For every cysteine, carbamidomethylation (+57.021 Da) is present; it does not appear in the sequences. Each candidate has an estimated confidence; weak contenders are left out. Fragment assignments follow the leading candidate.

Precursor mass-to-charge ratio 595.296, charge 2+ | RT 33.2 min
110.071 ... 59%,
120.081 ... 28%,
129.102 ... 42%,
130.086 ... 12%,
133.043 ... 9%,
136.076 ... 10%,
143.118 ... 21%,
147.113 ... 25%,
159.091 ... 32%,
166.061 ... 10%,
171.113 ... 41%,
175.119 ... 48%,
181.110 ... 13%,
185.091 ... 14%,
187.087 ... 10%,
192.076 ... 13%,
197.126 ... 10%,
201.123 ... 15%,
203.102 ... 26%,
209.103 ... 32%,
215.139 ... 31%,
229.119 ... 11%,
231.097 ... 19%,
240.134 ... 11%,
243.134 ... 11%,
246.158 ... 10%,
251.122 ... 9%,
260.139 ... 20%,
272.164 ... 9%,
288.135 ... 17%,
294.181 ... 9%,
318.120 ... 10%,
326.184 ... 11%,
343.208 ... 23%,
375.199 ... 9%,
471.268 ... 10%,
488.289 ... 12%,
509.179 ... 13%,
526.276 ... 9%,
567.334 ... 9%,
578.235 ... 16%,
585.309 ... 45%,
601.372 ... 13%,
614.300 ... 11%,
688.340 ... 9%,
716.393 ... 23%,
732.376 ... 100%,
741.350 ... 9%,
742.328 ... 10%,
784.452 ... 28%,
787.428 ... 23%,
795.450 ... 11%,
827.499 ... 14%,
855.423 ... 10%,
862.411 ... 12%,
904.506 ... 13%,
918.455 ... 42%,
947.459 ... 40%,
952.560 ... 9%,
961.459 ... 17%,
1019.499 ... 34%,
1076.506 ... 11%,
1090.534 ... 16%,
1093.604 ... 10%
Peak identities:
133.043	imm C(cam)
175.119	y1+
215.139	a2+
243.134	b2+
246.158	y2+
375.199	y3+
488.289	y4+
601.372	y5+
716.393	y6+
787.428	y7+
947.459	y8+
1076.506	y9+
Possible peptides:
1. LECADLLEAR - 99%
Elemental formula: C49H84N14O18S
Monoisotopic mass: 1188.5809 Da
Intensity explained: 19%
Bond coverage: 9 of 9
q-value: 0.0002
Protein match: Aspartate--tRNA ligase, mitochondrial (DARS2, A6QPU5)
Position in protein: 454-463
Taxon: Bos taurus
Measured neutral mass: 1188.577 Da
Residues the ladder does not order: none

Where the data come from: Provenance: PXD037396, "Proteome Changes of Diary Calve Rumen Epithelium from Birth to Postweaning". The sample material stems from Bos taurus. Sample details: strain: Holstein; material: rumen epithelium. Digestion enzyme: trypsin. The fragmentation method was HCD, and the measurements were made on Q Exactive HF.